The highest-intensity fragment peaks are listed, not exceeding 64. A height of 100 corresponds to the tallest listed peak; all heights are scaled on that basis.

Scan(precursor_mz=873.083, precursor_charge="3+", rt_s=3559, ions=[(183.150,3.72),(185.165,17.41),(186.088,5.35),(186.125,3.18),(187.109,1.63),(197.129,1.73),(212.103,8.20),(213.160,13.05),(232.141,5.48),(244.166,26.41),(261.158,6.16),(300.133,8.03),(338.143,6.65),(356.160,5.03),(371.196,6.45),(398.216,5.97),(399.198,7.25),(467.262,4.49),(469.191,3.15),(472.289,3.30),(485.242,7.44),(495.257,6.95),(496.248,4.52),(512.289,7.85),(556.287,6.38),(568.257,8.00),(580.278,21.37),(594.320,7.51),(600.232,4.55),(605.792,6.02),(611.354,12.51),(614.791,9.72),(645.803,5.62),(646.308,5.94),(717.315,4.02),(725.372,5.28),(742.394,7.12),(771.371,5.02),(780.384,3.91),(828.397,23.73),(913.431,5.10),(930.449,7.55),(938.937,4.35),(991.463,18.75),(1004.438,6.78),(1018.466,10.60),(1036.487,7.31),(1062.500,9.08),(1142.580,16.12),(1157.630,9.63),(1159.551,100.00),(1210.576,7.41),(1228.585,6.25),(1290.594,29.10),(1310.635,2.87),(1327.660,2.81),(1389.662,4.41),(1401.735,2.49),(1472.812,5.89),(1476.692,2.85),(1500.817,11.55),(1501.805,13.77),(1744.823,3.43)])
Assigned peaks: 261.158 -> y2+, 398.216 -> y3+, 485.242 -> y4+, 556.287 -> y5+, 771.371 -> y7+, 828.397 -> y8+, 991.463 -> y9+, 1062.500 -> y10+, 1159.551 -> y11+, 580.278 -> y11++, 1290.594 -> y12+, 645.803 -> y12++, 1389.662 -> y13+, 1476.692 -> y14+, 1744.823 -> y17+, 213.160 -> b2+, 512.289 -> b5+, 611.354 -> b6+, 742.394 -> b7+, 930.449 -> b9+, 1228.585 -> b12+, 1327.660 -> b13+, 495.257 -> b5-NH3+, 594.320 -> b6-NH3+, 725.372 -> b7-NH3+, 913.431 -> b9-NH3+, 1210.576 -> b12-H2O+, 1310.635 -> b13-NH3+, 185.165 -> a2+, 186.088 -> int. GQ, 187.109 -> int. SV, 212.103 -> int. PN, 300.133 -> int. GQN, 356.160 -> int. GPNS, 399.198 -> int. GQNV, 646.308 -> y12++ isotope
Match: VLGQNVMMGPNSVMPAYGSQASHNK
How sure: 0.99
Runners-up: none
PTMs: none
Calculated monoisotopic mass: 2616.2247 Da
Backbone bonds with an ion: 18 of 24
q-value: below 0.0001
Protein match: Forkhead box protein O1 (Foxo1, Q9R1E0)
Order taken from the database: V1-L2, G3-N5, P10-N11, S19-Q20, N24-K25

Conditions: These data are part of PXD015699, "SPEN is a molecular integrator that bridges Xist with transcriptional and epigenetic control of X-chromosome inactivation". Origin (species): Mus musculus. Sample details: material: nuclear extract; extract: GFP-trap immunoprecipitate. Proteins were cut into peptides with trypsin. The instrument was Q Exactive HF-X, and the fragmentation method was HCD.